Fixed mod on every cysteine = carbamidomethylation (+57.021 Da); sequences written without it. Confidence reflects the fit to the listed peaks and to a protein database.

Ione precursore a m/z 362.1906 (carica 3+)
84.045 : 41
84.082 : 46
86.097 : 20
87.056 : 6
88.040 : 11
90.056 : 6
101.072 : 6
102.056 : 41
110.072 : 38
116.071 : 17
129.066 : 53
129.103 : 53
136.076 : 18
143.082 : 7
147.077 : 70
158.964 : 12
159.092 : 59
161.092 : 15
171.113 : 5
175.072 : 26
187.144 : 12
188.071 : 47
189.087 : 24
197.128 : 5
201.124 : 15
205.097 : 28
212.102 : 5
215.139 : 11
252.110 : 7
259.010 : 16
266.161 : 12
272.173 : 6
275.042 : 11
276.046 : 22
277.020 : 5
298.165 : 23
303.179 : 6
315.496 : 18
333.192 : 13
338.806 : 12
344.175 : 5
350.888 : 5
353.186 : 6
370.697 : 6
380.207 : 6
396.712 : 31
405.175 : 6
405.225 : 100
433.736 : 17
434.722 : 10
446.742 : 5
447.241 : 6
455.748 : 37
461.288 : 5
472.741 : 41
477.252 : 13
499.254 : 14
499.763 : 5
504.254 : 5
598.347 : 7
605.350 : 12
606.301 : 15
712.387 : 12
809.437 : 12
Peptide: SSTPNHKKW [0.99]
Modified residues: none
Molecular formula: C48H73N15O14
Mass error: +3.5 ppm
Explained intensity: 42%
Protein match: DNA topoisomerase 2-alpha (TOP2A, P11388)
Species: Homo sapiens
Order taken from the database: none
Peak assignments: 205.097 = y1; 333.192 = y2; 461.288 = y3; 598.347 = y4; 712.387 = y5; 809.437 = y6; 405.225 = y6++; 455.748 = y7++; 175.072 = b2; 396.712 = y6-NH3++; 446.742 = y7-H2O++; 447.241 = y7-NH3++; 147.077 = a2; 380.207 = NHK internal; 605.350 = PNHKK internal; 84.082 = Imm-K-NH3; 87.056 = Imm-N; 110.072 = Imm-H; 159.092 = Imm-W

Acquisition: Sampled organism(s): Homo sapiens. Experimental condition: material: glioblastoma cell line cells. Fragmentation | HCD.